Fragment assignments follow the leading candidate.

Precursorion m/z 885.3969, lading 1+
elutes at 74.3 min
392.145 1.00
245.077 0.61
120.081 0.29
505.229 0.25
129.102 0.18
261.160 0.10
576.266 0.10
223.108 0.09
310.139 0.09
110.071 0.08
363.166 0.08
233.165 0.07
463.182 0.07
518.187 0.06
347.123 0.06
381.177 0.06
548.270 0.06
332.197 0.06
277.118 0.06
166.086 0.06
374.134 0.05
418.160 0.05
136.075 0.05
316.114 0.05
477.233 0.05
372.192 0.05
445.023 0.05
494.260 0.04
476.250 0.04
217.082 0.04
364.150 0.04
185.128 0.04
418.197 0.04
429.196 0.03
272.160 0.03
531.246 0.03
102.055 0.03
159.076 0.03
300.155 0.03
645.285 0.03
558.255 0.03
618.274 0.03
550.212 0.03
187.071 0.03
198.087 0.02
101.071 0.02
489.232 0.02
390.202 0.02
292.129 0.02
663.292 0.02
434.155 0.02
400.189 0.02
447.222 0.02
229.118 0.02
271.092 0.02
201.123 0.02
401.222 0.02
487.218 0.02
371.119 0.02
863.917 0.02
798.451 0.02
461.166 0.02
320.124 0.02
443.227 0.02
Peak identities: immonium E (102.055), immonium F (120.081), AS internal (159.076), y1 (166.086), LA internal (185.128), a2 (217.082), y2 (223.108), FL-CO internal (233.165), b2 (245.077), FL internal (261.160), LAS internal (272.160), EF internal (277.118), y3-H2O (292.129), y3 (310.139), FLA internal (332.197), y4-H2O (363.166), a3 (364.150), EFL-H2O internal (372.192), y4 (381.177), EFL internal (390.202), b3 (392.145), y5-H2O (476.250), a4 (477.233), b4-H2O (487.218), y5 (494.260), b4 (505.229), a5 (548.270), b5-H2O (558.255), b5 (576.266), b6-H2O (645.285), b6 (663.292)
Ranked matches:
#1 DEFLASGF - 98%
Modified residues: none; Elemental formula: C41H56N8O14; Calculated mass: 884.3916 Da; Intensity explained: 74%; Protein's organism: Homo sapiens; Order taken from the database: D1-E2

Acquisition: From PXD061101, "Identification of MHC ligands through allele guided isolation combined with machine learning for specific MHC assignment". Species sampled: Homo sapiens. Sample details: strain: LP-1; material: cell line MHC class I immunopeptides; extract: 50% acetonitrile C18 elution. No enzymatic digestion preceded the measurement of these peptides. Spectra were recorded on Q Exactive using HCD fragmentation.